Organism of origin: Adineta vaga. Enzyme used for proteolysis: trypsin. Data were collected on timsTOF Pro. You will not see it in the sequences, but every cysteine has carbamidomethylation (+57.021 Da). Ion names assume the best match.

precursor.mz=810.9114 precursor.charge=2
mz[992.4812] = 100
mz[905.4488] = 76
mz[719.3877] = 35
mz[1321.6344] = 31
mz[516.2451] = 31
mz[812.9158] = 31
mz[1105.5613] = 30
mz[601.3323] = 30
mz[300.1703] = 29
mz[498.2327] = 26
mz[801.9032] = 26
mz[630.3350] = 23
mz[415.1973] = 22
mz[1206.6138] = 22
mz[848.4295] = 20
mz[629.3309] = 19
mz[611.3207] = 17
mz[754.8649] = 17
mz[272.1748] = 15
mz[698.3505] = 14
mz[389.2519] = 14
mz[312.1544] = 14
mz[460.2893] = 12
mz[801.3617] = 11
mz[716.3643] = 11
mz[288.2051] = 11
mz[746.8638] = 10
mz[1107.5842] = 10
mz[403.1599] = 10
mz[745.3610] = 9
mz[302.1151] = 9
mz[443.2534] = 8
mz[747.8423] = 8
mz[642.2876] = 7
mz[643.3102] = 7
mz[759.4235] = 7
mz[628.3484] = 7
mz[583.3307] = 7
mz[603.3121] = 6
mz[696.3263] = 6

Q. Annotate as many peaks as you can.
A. 288.2051 = y2, 389.2519 = y3, 460.2893 = y4, 719.3877 = y6, 848.4295 = y7, 905.4488 = y8, 992.4812 = y9, 1105.5613 = y10, 1206.6138 = y11, 1321.6344 = y12, 300.1703 = b2, 415.1973 = b3, 516.2451 = b4, 629.3309 = b5, 716.3643 = b6, 745.3610 = y13-H2O++, 498.2327 = b4-H2O, 611.3207 = b5-H2O, 698.3505 = b6-H2O, 272.1748 = a2, 601.3323 = a5, 801.9032 = prec-H2O++, 302.1151 = internal WD, 403.1599 = internal WDT

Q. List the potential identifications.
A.
#1 LWDTLSGECVATLR (0.99)

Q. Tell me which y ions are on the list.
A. y2, y3, y4, y6, y7, y8, y9, y10, y11 and y12.

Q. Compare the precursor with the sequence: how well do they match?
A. The error is +6.5 ppm relative to the theoretical m/z of 810.9061.

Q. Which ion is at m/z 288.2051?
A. Peak m/z 288.2051 -> y2: the last 2 residues (LR), charge 1+.